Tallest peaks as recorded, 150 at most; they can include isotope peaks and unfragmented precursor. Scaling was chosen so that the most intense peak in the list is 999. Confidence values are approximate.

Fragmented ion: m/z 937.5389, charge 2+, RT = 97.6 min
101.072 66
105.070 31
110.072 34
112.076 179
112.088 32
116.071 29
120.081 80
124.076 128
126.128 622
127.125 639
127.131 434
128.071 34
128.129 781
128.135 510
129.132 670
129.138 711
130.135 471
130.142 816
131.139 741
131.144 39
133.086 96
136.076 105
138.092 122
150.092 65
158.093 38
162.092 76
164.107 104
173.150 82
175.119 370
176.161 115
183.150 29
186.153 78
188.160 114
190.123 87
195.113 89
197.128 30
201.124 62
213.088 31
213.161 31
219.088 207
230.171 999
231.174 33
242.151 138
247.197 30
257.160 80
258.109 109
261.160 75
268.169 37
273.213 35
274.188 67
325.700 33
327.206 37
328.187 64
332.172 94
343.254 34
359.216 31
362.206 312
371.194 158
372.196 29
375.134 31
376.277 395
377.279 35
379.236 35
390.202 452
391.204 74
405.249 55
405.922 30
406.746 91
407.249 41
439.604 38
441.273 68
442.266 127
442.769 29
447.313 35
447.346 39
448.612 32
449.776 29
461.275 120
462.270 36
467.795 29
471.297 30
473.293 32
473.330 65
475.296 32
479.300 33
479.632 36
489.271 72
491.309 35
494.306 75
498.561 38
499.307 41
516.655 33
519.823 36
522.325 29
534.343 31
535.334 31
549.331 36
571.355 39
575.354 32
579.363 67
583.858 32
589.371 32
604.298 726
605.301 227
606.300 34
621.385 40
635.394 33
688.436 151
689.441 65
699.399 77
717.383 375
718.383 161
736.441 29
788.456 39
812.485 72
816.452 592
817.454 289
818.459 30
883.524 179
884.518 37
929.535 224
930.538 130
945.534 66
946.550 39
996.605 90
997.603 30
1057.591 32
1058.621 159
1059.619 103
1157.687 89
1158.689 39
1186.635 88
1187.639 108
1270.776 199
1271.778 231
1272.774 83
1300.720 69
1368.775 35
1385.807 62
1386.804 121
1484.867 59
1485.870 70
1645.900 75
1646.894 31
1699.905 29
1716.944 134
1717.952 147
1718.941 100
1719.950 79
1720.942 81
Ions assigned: y1 175.119, y2 274.188, y4 462.270, y5 575.354, y6 688.436, y8 945.534, y9 1058.621, y10 1157.687, y11 1270.776, y12 1385.807, y13 1484.867, b1 390.202, b2 489.271, b3 604.298, b4 717.383, b5 816.452, b6 929.535, b7 1057.591, b8 1186.635, y1-NH3 158.093, y2-NH3 257.160, y12-NH3 1368.775, a1 362.206, a2 461.275, a5 788.456, internal VDL 328.187, internal IQE 371.194, internal DLVI 441.273, Q immonium 101.072, R-NH3 immonium 112.088, whole tag 230.171, reporter ion 126.128, reporter ion 127.125, reporter ion 127.131, reporter ion 128.129, reporter ion 128.135, reporter ion 129.132, reporter ion 129.138, reporter ion 130.135, reporter ion 130.142, reporter ion 131.139, reporter ion 131.144, whole tag 13C 231.174, internal IQE 13C 372.196, b1 13C 391.204, b3 13C 605.301, b3 13C2 606.300, y6 13C 689.441, b4 13C 718.383, b5 13C 817.454, b5 13C2 818.459, b6 13C 930.538, y9 13C 1059.619, y10 13C 1158.689, b8 13C 1187.639, y11 13C 1271.778, y11 13C2 1272.774, y13 13C 1485.870
Matches:
1. [+229.1629]-C[+57.0215]VDLVIQELISTVR [very strong]
Modified residues: a TMT 6/10/11-plex tag on the N-terminus and carbamidomethylation on C1; Chemical formula: C79[13C]4H145N20[15N]O25S; Calculated monoisotopic mass: 1873.0546 Da; Error: +4.6 ppm; Share of listed intensity explained: 70%; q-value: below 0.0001; Source protein: Dynamin-2 (Dnm2, P39054); Location: 427-440; Observed mass: 1873.063 Da; Order taken from the database: S11-T12

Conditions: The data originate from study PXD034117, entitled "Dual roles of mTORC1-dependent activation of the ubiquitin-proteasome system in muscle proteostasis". Source organism: Mus musculus. Sample details: material: skeletal muscle. Protease used: trypsin. Instrument | Q Exactive HF.